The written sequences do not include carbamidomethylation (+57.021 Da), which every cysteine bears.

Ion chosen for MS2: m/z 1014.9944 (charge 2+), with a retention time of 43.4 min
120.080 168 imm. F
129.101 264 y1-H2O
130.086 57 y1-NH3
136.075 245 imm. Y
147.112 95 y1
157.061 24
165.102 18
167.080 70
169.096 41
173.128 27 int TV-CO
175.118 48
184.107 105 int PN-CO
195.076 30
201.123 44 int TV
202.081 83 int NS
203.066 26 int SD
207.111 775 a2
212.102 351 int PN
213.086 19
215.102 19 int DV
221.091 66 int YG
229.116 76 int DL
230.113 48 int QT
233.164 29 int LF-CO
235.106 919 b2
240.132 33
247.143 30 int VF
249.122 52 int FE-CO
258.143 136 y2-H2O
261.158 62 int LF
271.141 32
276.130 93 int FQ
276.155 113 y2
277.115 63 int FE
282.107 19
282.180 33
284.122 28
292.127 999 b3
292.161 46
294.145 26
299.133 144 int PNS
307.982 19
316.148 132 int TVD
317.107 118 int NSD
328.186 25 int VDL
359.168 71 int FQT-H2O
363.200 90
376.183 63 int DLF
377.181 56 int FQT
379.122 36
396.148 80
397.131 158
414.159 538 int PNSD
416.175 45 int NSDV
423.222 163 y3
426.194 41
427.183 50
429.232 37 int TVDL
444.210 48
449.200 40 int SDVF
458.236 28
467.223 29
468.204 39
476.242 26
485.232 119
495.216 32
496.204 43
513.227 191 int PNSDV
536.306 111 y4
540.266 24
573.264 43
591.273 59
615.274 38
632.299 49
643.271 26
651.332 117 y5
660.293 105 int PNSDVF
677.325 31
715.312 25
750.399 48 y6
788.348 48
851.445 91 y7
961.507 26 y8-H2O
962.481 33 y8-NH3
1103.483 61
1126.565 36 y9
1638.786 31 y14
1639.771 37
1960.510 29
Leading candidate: AYGVPNSDVFQTVDLFEK
Probability: 99%
Could also be: none
Formula: C93H137N21O30; Calculated mass: 2027.9840 Da; Precursor error: -4.8 ppm; Protein match: Myophilin (CSKR_111833, A0A8T1M634); Protein's organism: Clonorchis sinensis; Stretches of unproven order: A1-Y2, P5-V9, F10-Q11

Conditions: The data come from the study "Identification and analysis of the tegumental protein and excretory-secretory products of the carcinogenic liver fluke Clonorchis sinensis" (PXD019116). Organisms in this study: Rattus norvegicus and Clonorchis sinensis. Proteome characterisation of adult Clonorchis sinensis liver flukes, a carcinogenic parasite, to find excretory-secretory products, tegument proteins and outer surface proteins. Three fractions were each analysed once: 6-h culture supernatant, sequentially extracted tegument, and surface-biotinylated proteins purified by streptavidin. Sample details: time: adult stage. Digestion of the proteins employed trypsin. Acquisition was done on LTQ Orbitrap Elite.